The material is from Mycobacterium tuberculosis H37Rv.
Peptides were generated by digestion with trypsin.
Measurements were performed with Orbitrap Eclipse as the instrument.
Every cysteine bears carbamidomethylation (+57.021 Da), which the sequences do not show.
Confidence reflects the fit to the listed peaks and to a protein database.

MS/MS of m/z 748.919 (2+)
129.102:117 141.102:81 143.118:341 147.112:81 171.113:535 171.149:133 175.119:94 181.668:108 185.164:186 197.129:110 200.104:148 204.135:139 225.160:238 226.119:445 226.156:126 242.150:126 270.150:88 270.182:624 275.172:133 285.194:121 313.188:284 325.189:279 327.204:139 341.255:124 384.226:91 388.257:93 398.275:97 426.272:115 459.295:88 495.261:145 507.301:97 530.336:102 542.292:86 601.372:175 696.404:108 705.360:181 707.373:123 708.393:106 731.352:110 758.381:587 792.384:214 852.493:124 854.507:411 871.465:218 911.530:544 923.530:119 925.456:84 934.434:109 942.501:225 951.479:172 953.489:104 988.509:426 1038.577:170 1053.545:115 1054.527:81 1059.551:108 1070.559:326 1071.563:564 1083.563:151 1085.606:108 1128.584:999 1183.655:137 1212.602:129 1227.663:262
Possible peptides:
#1 VAVVGCGPGVAAALAGK (confidence 99%)
Elemental formula: C65H113N19O19S | Theoretical neutral mass: 1495.8181 Da | Cleavages seen: 13 of 16 | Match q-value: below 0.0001 | Measured neutral mass: 1495.823 Da
Annotated peaks:
129.102 117 y1-H2O
141.102 81 unknown
143.118 341 a2
147.112 81 y1
171.113 535 b2
171.149 133 unknown
175.119 94 unknown
181.668 108 unknown
185.164 186 unknown
197.129 110 unknown
200.104 148 unknown
204.135 139 y2
225.160 238 unknown
226.119 445 unknown
226.156 126 unknown
242.150 126 int. VAA
270.150 88 unknown
270.182 624 b3
275.172 133 y3
285.194 121 unknown
313.188 284 int. VAAA
325.189 279 int. PGVA
327.204 139 int. AVVG
341.255 124 unknown
384.226 91 unknown
388.257 93 y4
398.275 97 a5
426.272 115 b5
459.295 88 y5
495.261 145 unknown
507.301 97 unknown
530.336 102 y6
542.292 86 unknown
601.372 175 y7
696.404 108 unknown
705.360 181 unknown
707.373 123 unknown
708.393 106 unknown
731.352 110 unknown
758.381 587 unknown
792.384 214 unknown
852.493 124 unknown
854.507 411 y10
871.465 218 unknown
911.530 544 y11
923.530 119 unknown
925.456 84 unknown
934.434 109 unknown
942.501 225 unknown
951.479 172 unknown
953.489 104 unknown
988.509 426 unknown
1038.577 170 unknown
1053.545 115 unknown
1054.527 81 y12-NH3
1059.551 108 unknown
1070.559 326 unknown
1071.563 564 y12
1083.563 151 unknown
1085.606 108 unknown
1128.584 999 y13
1183.655 137 unknown
1212.602 129 unknown
1227.663 262 y14